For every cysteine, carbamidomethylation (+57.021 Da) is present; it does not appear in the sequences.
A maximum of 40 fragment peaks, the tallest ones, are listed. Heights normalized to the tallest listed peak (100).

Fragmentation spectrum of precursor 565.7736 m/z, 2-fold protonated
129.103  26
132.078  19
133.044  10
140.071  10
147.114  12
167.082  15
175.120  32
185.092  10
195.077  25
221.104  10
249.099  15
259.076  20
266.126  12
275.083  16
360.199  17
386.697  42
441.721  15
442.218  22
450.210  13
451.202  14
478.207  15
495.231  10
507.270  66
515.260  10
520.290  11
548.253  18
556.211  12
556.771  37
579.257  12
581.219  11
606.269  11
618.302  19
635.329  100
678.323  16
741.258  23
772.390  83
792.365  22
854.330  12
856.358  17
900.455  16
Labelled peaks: 175.120 is y1 | 360.199 is y3 | 507.270 is y4 | 635.329 is y5 | 772.390 is y6 | 386.697 is y6(2+) | 900.455 is y7 | 618.302 is y5-NH3 | 442.218 is y7-NH3(2+) | 478.207 is b4-H2O | 606.269 is b5-H2O | 556.771 is precursor-H2O(2+) | 266.126 is internal QH | 495.231 is internal TQHQ
Best hit: ETQHQFNAR (confident, 99%)
PTMs: none | Chemical formula: C47H71N17O16 | Precursor error: +5.5 ppm | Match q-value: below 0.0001 | Precursor neutral mass: 1129.533 Da

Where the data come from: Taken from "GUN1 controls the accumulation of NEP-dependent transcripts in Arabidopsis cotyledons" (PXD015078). The sample under study is from Arabidopsis thaliana. Sample conditions: strain: Col-0; genotype: wild type; material: seedlings (cotyledons); treatment: lincomycin; time: 6 days after sowing; extract: soluble protein fraction. Digestion: trypsin. Instrument | Q Exactive.